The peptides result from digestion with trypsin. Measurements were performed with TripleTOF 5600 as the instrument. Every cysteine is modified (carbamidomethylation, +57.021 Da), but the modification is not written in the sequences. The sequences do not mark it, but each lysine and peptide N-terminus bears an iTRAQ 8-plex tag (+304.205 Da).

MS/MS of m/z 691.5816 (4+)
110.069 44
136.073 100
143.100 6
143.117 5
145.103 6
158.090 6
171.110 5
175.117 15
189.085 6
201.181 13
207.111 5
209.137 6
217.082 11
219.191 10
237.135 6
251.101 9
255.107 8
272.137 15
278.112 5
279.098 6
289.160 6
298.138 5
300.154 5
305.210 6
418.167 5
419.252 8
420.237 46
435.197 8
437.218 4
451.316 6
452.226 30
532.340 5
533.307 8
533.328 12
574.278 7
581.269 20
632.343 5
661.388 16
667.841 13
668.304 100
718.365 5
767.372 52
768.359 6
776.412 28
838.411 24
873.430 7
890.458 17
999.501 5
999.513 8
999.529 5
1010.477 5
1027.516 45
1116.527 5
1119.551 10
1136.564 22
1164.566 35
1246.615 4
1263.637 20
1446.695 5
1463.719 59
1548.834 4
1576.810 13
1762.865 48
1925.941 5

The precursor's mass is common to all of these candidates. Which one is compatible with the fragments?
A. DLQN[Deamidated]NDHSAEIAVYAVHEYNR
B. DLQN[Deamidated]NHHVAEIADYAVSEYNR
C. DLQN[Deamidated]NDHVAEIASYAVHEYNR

B, DLQN[Deamidated]NHHVAEIADYAVSEYNR. b and y ion matches: 11 for A, 20 for B and 9 for C.

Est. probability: 95%
Peak assignments: 110.07 imm. H, 136.07 imm. Y, 158.09 y1-NH3, 175.12 y1, 217.08 int SE, 237.14 int HV, 251.10 int DY-CO, 272.14 y2-NH3, 278.11 int YN, 279.10 int DY, 289.16 y2, 300.15 int VAE, 420.24 b1, 435.20 y3-NH3, 437.22 int HVAE, 452.23 y3, 533.33 b2, 574.28 b7-NH3++, 581.27 y4, 661.39 b3, 667.84 b9++, 668.30 y5, 767.37 y6, 776.41 b4, 838.41 y7, 873.43 b5-NH3, 890.46 b5, 999.51 a6, 1010.48 b6-NH3, 1027.52 b6, 1164.57 b7, 1246.62 b8-NH3, 1263.64 b8, 1446.70 b10-NH3, 1463.72 b10, 1576.81 b11, 1762.87 b13, 1925.94 b14